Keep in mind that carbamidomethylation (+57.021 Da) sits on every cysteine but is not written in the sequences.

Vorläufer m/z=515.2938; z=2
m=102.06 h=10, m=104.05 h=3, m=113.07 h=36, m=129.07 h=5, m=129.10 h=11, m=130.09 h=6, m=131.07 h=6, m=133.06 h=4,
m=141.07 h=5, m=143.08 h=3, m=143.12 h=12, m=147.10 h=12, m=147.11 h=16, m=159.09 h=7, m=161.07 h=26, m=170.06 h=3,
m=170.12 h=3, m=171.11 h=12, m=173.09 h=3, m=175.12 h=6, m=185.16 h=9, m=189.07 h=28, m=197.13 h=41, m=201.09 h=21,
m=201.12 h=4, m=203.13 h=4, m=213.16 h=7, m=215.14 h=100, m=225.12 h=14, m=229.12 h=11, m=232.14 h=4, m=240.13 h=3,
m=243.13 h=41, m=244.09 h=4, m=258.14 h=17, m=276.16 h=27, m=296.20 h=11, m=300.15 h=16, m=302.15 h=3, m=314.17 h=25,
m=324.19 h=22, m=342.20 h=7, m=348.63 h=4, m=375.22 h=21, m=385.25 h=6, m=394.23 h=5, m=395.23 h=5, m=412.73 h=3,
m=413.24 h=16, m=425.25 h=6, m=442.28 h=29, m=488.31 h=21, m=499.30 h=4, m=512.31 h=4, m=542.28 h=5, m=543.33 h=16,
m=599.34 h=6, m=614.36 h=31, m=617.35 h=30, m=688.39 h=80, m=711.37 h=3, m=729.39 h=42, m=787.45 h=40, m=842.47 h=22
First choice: ELVAELVEK (99%)
PTMs: none; Formula: C46H80N10O16; Mass error: -2.3 ppm; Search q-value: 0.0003; Residues whose order the peaks leave open: E1-L2
Peak labels:
m=102.06 h=10 = a1, m=104.05 h=3 = unassigned, m=113.07 h=36 = unassigned, m=129.07 h=5 = unassigned, m=129.10 h=11 = y1-H2O, m=130.09 h=6 = y1-NH3, m=131.07 h=6 = unassigned, m=133.06 h=4 = unassigned,
m=141.07 h=5 = unassigned, m=143.08 h=3 = unassigned, m=143.12 h=12 = VA-CO internal, m=147.10 h=12 = unassigned, m=147.11 h=16 = y1, m=159.09 h=7 = unassigned, m=161.07 h=26 = unassigned, m=170.06 h=3 = unassigned,
m=170.12 h=3 = unassigned, m=171.11 h=12 = VA internal, m=173.09 h=3 = AE-CO internal, m=175.12 h=6 = unassigned, m=185.16 h=9 = LV-CO internal, m=189.07 h=28 = unassigned, m=197.13 h=41 = unassigned, m=201.09 h=21 = AE internal,
m=201.12 h=4 = VE-CO internal, m=203.13 h=4 = unassigned, m=213.16 h=7 = LV internal, m=215.14 h=100 = a2, m=225.12 h=14 = b2-H2O, m=229.12 h=11 = VE internal, m=232.14 h=4 = unassigned, m=240.13 h=3 = unassigned,
m=243.13 h=41 = b2, m=244.09 h=4 = unassigned, m=258.14 h=17 = y2-H2O, m=276.16 h=27 = y2, m=296.20 h=11 = unassigned, m=300.15 h=16 = VAE internal, m=302.15 h=3 = unassigned, m=314.17 h=25 = AEL internal,
m=324.19 h=22 = b3-H2O, m=342.20 h=7 = b3, m=348.63 h=4 = unassigned, m=375.22 h=21 = y3, m=385.25 h=6 = a4, m=394.23 h=5 = y7++, m=395.23 h=5 = b4-H2O, m=412.73 h=3 = unassigned,
m=413.24 h=16 = b4, m=425.25 h=6 = unassigned, m=442.28 h=29 = unassigned, m=488.31 h=21 = y4, m=499.30 h=4 = unassigned, m=512.31 h=4 = unassigned, m=542.28 h=5 = b5, m=543.33 h=16 = unassigned,
m=599.34 h=6 = y5-H2O, m=614.36 h=31 = unassigned, m=617.35 h=30 = y5, m=688.39 h=80 = y6, m=711.37 h=3 = unassigned, m=729.39 h=42 = unassigned, m=787.45 h=40 = y7, m=842.47 h=22 = unassigned
Further peaks fit a co-eluting peptide: GMLDATPLGR (2+, m/z 515.77): y1 175.12, b2 189.07, y2 232.14, b3 302.15, y4 442.28, y5 543.33, y6 614.36, y7 729.39, y8 842.47

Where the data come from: Digested with trypsin. Acquired on Q Exactive HF with HCD.